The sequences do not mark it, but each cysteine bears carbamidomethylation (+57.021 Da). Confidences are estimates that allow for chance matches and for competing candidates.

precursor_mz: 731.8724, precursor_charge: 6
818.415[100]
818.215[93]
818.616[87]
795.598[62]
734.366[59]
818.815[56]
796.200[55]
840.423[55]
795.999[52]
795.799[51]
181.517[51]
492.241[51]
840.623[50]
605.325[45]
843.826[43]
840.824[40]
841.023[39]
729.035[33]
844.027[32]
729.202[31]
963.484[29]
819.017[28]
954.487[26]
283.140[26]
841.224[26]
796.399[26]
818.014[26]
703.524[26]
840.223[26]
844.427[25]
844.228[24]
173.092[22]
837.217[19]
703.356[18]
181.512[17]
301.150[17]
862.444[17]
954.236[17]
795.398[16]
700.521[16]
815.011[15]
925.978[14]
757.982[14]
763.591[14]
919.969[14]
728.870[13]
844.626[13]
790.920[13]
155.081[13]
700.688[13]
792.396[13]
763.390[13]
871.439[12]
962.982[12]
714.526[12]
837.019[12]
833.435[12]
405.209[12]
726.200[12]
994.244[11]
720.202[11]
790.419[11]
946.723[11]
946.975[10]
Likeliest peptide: ATQLCNGDLVRPLKLEVFDYESNGSHRPLGWVELSTER - probable, 90%
Calculated monoisotopic mass: 4385.1863 Da; Precursor error: +1.0 ppm; Intensity explained: 21%; Cleavages seen: 10 of 37; Source protein: C2 domain-containing protein (CHLRE_03g170150v5, A0A2K3DX01); Organism: Chlamydomonas reinhardtii; Stretches of unproven order: A1-T2, L4-E21, S22-N23, G24-S25, H26-W31, T36-R38
Matched peaks:
818.415[100] (?)
818.215[93] (?)
818.616[87] (?)
795.598[62] (?)
734.366[59] (y6)
818.815[56] (?)
796.200[55] (?)
840.423[55] (?)
795.999[52] (?)
795.799[51] (?)
181.517[51] (?)
492.241[51] (y4)
840.623[50] (?)
605.325[45] (y5)
843.826[43] (?)
840.824[40] (?)
841.023[39] (?)
729.035[33] (p-NH3⁶⁺)
844.027[32] (?)
729.202[31] (p-NH3⁶⁺ M+1)
963.484[29] (?)
819.017[28] (?)
954.487[26] (?)
283.140[26] (b3-H2O)
841.224[26] (?)
796.399[26] (?)
818.014[26] (?)
703.524[26] (?)
840.223[26] (?)
844.427[25] (?)
844.228[24] (?)
173.092[22] (b2)
837.217[19] (?)
703.356[18] (?)
181.512[17] (?)
301.150[17] (b3)
862.444[17] (y15²⁺)
954.236[17] (?)
795.398[16] (?)
700.521[16] (?)
815.011[15] (?)
925.978[14] (?)
757.982[14] (?)
763.591[14] (?)
919.969[14] (?)
728.870[13] (p-H2O⁶⁺)
844.626[13] (?)
790.920[13] (y13²⁺ M+1)
155.081[13] (b2-H2O)
700.688[13] (?)
792.396[13] (?)
763.390[13] (?)
871.439[12] (?)
962.982[12] (y17²⁺)
714.526[12] (?)
837.019[12] (?)
833.435[12] (y7)
405.209[12] (y3)
726.200[12] (?)
994.244[11] (?)
720.202[11] (?)
790.419[11] (y13²⁺)
946.723[11] (?)
946.975[10] (?)

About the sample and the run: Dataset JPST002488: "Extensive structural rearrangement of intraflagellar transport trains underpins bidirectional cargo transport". Origin (species): Chlamydomonas reinhardtii. Experimental condition: strain: CC-4422 (dhc1b-3, mt+); genotype: dhc1b-3 temperature-sensitive dynein-2 heavy chain mutant; material: cilia; treatment: 34 °C for 10 hours, in situ DSSO cross-linking; medium: Tris-acetate-phosphate (TAP); extract: DSSO cross-linked peptides, size exclusion chromatography fraction; fraction: SEC B2. Proteins were subjected to digestion with trypsin. MS used: Orbitrap Eclipse.